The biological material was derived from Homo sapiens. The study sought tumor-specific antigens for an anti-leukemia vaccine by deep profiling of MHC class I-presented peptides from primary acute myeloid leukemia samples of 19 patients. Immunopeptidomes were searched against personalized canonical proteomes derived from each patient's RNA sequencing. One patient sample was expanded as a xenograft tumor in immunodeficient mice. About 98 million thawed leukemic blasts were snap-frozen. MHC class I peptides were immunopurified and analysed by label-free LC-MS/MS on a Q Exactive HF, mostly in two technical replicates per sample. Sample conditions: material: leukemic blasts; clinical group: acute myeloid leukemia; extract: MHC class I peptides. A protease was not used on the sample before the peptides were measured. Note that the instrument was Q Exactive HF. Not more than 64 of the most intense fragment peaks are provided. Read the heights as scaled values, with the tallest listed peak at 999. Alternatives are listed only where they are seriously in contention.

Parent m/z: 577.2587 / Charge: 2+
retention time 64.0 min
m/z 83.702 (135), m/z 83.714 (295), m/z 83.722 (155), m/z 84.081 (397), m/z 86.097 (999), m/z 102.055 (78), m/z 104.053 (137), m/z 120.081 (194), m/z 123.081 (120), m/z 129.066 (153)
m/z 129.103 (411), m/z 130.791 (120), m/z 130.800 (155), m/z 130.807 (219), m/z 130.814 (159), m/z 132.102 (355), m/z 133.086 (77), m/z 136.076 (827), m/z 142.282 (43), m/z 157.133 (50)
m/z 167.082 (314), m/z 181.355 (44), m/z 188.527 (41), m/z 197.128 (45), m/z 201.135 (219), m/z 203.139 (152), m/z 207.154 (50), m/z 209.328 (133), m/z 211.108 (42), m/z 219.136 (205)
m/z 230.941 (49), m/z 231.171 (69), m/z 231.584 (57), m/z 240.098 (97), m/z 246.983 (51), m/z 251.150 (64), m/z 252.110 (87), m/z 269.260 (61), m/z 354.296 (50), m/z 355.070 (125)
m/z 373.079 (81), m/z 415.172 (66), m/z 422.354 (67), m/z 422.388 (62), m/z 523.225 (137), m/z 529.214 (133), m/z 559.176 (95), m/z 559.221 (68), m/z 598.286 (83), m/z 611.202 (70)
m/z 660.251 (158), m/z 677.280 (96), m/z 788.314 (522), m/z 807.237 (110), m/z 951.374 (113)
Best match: NHYNMQYAL (confidence 99%)
Modified residues: none; Calculated mass: 1152.5022 Da; Error: +0.5 ppm; Intensity explained: 40%; Cleavages seen: 7 of 8; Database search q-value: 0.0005; Source protein: Periodic tryptophan protein 2 homolog (PWP2, Q15269); Residues: 866-874; Measured neutral mass: 1152.503 Da; Order taken from the database: N1-H2
Identified fragments: y1 132.102; y2 203.139; b2 252.110; b3 415.172; b4 529.214; b5 660.251; b6 788.314; b7 951.374; imm L/I 86.097; imm M 104.053; imm Y 136.076